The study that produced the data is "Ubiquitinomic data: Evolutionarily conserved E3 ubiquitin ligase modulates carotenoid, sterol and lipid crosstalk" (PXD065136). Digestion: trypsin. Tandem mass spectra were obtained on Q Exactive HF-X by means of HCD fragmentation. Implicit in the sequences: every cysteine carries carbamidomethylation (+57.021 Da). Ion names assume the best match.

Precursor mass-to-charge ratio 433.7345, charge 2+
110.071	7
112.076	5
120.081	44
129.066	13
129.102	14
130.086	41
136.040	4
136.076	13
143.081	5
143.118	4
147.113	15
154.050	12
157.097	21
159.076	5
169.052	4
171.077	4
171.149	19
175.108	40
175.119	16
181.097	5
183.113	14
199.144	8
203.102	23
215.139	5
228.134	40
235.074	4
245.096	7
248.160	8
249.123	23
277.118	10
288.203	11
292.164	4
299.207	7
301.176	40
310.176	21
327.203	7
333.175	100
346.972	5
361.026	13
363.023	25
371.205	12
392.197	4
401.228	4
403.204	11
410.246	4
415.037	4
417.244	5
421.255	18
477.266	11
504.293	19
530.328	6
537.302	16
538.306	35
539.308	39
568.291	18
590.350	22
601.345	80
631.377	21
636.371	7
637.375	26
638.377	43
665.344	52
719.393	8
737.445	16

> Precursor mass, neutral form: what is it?
865.454 Da = 2 × (m/z − 1.00728).

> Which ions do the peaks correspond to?
imm(F)	120.081
y1-H2O	129.102
y1-NH3	130.086
y1	147.113
y2	248.160
a2	249.123
b2	277.118
y4	477.266
y5	590.350
y6	719.393

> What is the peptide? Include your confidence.
FEITQTK
Conf.: high, 99%
Probable co-eluting peptide: GAVVGAVYK (2+, m/z 432.25): b2 129.066, b3 228.134, y2 310.176, b4 327.203, y5 537.302, y6 636.371